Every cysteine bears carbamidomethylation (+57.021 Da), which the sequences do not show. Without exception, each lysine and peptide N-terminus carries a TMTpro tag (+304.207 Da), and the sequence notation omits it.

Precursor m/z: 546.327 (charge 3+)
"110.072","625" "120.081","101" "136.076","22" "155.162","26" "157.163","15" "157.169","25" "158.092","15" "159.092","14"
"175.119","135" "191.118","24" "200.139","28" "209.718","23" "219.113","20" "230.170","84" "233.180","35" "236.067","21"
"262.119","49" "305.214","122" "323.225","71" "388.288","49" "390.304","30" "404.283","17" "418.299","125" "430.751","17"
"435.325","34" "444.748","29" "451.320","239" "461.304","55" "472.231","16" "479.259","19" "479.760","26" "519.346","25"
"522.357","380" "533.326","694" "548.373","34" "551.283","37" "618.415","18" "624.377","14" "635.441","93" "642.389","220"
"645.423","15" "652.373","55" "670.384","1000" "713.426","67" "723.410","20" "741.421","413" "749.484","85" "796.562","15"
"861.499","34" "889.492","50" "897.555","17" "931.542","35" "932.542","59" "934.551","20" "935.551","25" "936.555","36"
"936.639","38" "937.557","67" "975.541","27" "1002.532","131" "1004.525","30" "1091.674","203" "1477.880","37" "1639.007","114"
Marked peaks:
670.384: b3
533.326: b2
110.072: imm(H)
741.421: b4
522.357: y2
451.320: y1
642.389: a3
1002.532: b6
418.299: b1
305.214: intact tag
120.081: imm(F)
635.441: y3
749.484: y4
713.426: a4
652.373: b3-H2O
262.119: internal FN
390.304: a1
444.748: b5^2
191.118: internal AF-CO
219.113: internal AF
723.410: b4-H2O
618.415: y3-NH3
Top candidate: LDHAFNIAK (confidence 0.99)
Modified residues: only the fixed ones; Molecular formula: C63[13C]14H123N15[15N]4O19; Calculated monoisotopic mass: 1635.9594 Da; Intensity explained: 73%; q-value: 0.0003; Protein match: Dystrophin-like (LOC103062955, A0A9F5MVI1); Organism: Python bivittatus; Neutral mass: 1635.959 Da

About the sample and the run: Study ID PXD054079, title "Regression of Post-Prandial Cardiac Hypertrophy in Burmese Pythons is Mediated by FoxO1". The biological source of the sample is Python bivittatus. Proteins were cut into peptides with trypsin. Instrument: Q Exactive HF-X. The software merged each recognised isotope cluster into one peak at charge 1.